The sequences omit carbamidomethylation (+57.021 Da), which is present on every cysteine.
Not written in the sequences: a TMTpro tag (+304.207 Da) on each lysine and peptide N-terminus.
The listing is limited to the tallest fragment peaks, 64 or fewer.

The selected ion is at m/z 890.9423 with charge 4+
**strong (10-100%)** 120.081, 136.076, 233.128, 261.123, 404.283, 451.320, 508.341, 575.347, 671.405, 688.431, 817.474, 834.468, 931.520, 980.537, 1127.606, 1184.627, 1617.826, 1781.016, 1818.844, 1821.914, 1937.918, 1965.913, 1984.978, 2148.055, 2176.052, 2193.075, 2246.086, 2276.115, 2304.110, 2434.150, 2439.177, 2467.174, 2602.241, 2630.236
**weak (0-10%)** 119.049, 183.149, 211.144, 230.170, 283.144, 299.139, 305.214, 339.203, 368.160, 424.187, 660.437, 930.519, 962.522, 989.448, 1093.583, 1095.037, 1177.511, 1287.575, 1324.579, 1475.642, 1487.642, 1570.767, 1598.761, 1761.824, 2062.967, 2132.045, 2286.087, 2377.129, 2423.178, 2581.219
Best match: unassigned
Precursor neutral mass: 3559.740 Da

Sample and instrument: The sample was obtained from Rattus norvegicus. Recorded for this sample: material: hippocampus; time: aged (70 weeks old at start); tmt mix: ethanol gavage and water gavage rats; fraction: 21. Proteins were subjected to digestion with trypsin. Mass spectrometer used: Q Exactive HF.